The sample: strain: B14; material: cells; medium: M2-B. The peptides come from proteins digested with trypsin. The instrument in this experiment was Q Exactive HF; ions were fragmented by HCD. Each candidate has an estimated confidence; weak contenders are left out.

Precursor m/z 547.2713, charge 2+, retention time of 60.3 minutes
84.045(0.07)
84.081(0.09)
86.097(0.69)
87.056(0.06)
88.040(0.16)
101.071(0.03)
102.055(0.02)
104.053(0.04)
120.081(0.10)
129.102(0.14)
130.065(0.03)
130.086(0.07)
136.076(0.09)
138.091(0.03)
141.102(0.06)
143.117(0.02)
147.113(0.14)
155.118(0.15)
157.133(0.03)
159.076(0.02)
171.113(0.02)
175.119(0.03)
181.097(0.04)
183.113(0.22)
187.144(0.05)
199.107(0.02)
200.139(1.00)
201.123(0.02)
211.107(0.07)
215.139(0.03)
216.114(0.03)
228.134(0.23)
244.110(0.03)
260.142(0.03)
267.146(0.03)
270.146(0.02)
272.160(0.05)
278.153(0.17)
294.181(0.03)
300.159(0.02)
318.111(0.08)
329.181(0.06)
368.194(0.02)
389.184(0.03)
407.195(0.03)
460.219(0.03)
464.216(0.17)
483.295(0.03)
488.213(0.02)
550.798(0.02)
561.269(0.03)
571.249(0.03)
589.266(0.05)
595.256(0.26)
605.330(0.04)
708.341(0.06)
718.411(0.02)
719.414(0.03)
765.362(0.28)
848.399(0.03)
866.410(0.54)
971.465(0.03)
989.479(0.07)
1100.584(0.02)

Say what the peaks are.
147.113 is y1 +K; 278.153 is y2 +M; 407.195 is y3 +E; 464.216 is y4 +G; 595.256 is y5 +M; 708.341 is y6 +I; 765.362 is y7 +G; 866.410 is y8 +T; 228.134 is b2 +NL; 329.181 is b3 +T; 129.102 is y1-H2O; 130.086 is y1-NH3; 260.142 is y2-H2O; 389.184 is y3-H2O; 848.399 is y8-H2O; 211.107 is b2-NH3; 368.194 is b4-H2O; 87.056 is a1; 200.139 is a2; 143.117 is int(GI-CO); 159.076 is int(TG); 171.113 is int(GI); 187.144 is int(LT-CO); 215.139 is int(LT); 272.160 is int(LTG); 318.111 is int(MGE); 84.045 is imm E-H2O; 84.081 is imm K-NH3; 86.097 is imm L/I; 102.055 is imm E; 104.053 is imm M

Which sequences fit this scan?
NLTGIMGEMK
Confidence in the match: 0.99
Could also be: n/a

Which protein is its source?
Phosphomannomutase (pgm, D8DT87), residues 230 to 239.

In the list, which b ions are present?
b2 and b3.

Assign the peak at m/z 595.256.
That's y5 at m/z 595.256, in other words the last 5 residues (MGEMK), charge 1+.

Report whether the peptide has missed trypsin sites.
None present.